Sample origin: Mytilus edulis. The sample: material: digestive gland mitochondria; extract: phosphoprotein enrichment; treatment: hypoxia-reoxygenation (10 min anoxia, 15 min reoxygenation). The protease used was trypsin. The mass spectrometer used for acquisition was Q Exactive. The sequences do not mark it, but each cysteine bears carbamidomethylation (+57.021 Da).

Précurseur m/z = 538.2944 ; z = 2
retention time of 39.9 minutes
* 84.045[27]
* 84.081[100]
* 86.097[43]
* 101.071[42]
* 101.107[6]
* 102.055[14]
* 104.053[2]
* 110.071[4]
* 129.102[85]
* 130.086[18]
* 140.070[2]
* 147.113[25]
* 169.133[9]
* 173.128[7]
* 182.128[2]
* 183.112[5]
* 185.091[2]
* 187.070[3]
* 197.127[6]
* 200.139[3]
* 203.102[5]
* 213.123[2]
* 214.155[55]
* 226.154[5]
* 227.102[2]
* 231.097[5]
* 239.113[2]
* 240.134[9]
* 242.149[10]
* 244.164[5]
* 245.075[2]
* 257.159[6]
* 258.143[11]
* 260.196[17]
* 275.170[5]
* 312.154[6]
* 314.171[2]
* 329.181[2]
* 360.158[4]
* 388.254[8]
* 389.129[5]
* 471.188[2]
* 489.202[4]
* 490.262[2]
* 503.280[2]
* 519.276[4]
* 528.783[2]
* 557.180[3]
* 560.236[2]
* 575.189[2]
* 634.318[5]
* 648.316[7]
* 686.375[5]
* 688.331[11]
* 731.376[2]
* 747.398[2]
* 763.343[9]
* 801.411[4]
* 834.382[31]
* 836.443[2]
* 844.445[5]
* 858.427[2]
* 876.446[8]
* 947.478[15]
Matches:
1. KAEIMDLQK (prob. 99%)
PTMs: none
Error: -0.1 ppm
Bonds covered: 8 of 8
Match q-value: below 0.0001
Interpreted peaks:
imm E-H2O	84.045
imm K-NH3	84.081
imm L/I	86.097
imm Q	101.071
a1	101.107
imm E	102.055
imm M	104.053
y1-H2O	129.102
y1-NH3	130.086
y1	147.113
b2-H2O	182.128
b2-NH3	183.112
b2	200.139
b4-NH3^2	213.123
y2-H2O	257.159
y2-NH3	258.143
y2	275.170
b3-NH3	312.154
AEI internal	314.171
b3	329.181
IMD internal	360.158
y3	388.254
EIMD internal	489.202
y4	503.280
y5	634.318
b6	688.331
y6	747.398
b7	801.411
y7-H2O	858.427
y7	876.446
y8	947.478